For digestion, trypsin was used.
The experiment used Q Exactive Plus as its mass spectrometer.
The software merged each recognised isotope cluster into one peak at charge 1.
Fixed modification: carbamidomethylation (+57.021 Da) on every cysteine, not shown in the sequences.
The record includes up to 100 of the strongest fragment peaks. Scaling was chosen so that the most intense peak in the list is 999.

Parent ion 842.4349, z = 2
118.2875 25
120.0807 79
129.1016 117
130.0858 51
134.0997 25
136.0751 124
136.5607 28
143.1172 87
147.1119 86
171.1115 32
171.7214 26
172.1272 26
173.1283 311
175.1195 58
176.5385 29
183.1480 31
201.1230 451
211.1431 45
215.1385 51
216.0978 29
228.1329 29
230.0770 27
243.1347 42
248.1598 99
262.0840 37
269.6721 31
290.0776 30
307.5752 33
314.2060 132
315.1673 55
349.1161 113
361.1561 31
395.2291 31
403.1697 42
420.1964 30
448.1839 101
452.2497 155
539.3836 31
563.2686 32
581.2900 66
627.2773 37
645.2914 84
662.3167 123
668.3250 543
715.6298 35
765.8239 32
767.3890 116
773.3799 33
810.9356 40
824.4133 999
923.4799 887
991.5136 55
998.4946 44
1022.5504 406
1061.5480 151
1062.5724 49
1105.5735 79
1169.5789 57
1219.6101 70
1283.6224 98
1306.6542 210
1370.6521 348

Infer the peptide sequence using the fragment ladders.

At charge 2+, a precursor m/z of 842.4349 gives a neutral mass of 1682.855 Da.

We read the y series from the C-terminus, starting from water plus a proton (19.018):
y1 147.1119: +128.0941 = K
y2 248.1598: +101.0479 = T
y3 395.2291: +147.0693 = F
y4 452.2497: +57.0206 = G
y5 581.2900: +129.0403 = E
y6 668.3250: +87.0350 = S
y7 767.3890: +99.0640 = V
y8 824.4133: +57.0243 = G
y9 923.4799: +99.0666 = V
y10 1022.5504: +99.0705 = V
y11 1169.5789: +147.0285 = M(+15.99)
y12 1283.6224: +114.0435 = N
y13 1370.6521: +87.0297 = S
From the last y ion to the intact peptide (MH+): 313.21 = an unassigned stretch

b series, read from the N-terminus, beginning at a proton (1.007):
b2 201.1230: +200.1157 = a gap that may be L/I + S, or T + V (this step gives no order)
b3 314.2060: +113.0830 = L/I
b? 662.3167: +348.1107 = an unassigned stretch

These singly charged ions give only part of the sequence: [gap 200.1157]LSNM(+15.99)VVGVSEGFTK. Each L may be isoleucine.

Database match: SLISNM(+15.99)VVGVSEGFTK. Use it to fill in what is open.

Gap 200.1157 -> SL (200.116)
Peptide mass: 1682.855 Da (calculated).

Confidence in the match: firm, 99%
Assignments:
ion	m/z
y8	824.4133
y9	923.4799
y6	668.3250
b2	201.1230
y10	1022.5504
y13	1370.6521
a2	173.1283
y13-CH4SO	1306.6542
y4	452.2497
b3	314.2060
b6	662.3167
y1-H2O	129.1016
y7	767.3890
int(SNM(+15.99))	349.1161
int(SNM(+15.99)V)	448.1839
y2	248.1598
y12	1283.6224
y1	147.1119
b6-NH3	645.2914
immonium F	120.0807
y5	581.2900
y11	1169.5789
int(ISN)	315.1673
y1-NH3	130.0858
int(NM(+15.99))	262.0840
y3	395.2291